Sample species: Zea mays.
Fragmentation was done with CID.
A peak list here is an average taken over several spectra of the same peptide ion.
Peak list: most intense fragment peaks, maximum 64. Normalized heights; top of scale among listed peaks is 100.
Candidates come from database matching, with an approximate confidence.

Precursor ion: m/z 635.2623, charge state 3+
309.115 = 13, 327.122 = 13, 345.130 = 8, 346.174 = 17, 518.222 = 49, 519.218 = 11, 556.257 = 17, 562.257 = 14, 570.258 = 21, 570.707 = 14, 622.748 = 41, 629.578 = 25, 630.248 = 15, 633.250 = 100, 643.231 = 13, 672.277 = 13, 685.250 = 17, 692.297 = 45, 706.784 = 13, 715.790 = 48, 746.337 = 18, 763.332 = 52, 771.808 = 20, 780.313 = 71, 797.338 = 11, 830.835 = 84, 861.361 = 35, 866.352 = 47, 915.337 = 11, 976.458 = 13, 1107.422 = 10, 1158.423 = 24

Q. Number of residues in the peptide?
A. Its length is 18 residues.

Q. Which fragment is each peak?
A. 346.174 y3 +NGR; 518.222 y5 +GD; 633.250 y6 +D; 746.337 y7 +I; 861.361 y8 +D; 1107.422 y10 +DM; 622.748 y11++ +H; 672.277 y12++ +V; 715.790 y13++ +S; 780.313 y14++ +E; 830.835 y15++ +T; 866.352 y16++ +A; 345.130 b4; 797.338 b8; 1158.423 b11 +DMD; 706.784 y13-H2O++; 771.808 y14-NH3++; 915.337 y17-NH3++; 327.122 b4-H2O; 570.707 b11-H2O++; 629.578 parent-NH3+++; 519.218 y5 M+1

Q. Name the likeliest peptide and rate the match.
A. GDATESVHDMDIDGDNGR
Confidence: 0.99

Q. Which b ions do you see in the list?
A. b4, b8 and b11.

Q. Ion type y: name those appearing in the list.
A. y3, y5, y6, y7, y8, y10, y11, y12, y13, y14, y15 and y16.

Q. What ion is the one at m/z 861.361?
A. m/z 861.361 is identified as y8, representing the last 8 residues (DIDGDNGR), charge 1+.